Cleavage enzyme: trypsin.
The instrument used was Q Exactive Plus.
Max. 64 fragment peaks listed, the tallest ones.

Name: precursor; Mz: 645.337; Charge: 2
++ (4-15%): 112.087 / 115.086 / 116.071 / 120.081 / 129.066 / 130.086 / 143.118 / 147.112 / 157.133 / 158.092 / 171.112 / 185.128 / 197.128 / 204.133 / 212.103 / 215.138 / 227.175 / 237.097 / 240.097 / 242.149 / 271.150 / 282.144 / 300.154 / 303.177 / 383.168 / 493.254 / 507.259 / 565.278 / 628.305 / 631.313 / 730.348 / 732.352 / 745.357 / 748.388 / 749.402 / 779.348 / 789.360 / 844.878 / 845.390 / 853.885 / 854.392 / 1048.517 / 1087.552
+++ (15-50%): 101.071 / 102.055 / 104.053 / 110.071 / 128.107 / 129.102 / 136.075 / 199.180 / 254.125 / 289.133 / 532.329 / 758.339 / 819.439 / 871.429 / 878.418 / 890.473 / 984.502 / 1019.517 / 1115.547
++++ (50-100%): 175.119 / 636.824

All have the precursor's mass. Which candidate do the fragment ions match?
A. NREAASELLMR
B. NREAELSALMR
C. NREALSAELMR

(A)
Looking at matched b and y ions, we get 11 for A, 8 for B and 8 for C.

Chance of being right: 0.99
Explained peaks: 102.055: immonium E; 104.053: immonium M; 112.087: immonium R-NH3; 158.092: y1-NH3; 175.119: y1; 199.180: internal-LL-CO; 227.175: internal-LL; 254.125: b2-NH3; 271.150: b2; 289.133: y2-NH3; 383.168: b3-NH3; 532.329: y4; 636.824: prec-NH3^2+; 730.348: a7; 748.388: y6; 758.339: b7; 819.439: y7; 854.392: b8-NH3; 871.429: b8; 890.473: y8; 984.502: b9; 1019.517: y9; 1087.552: a10; 1115.547: b10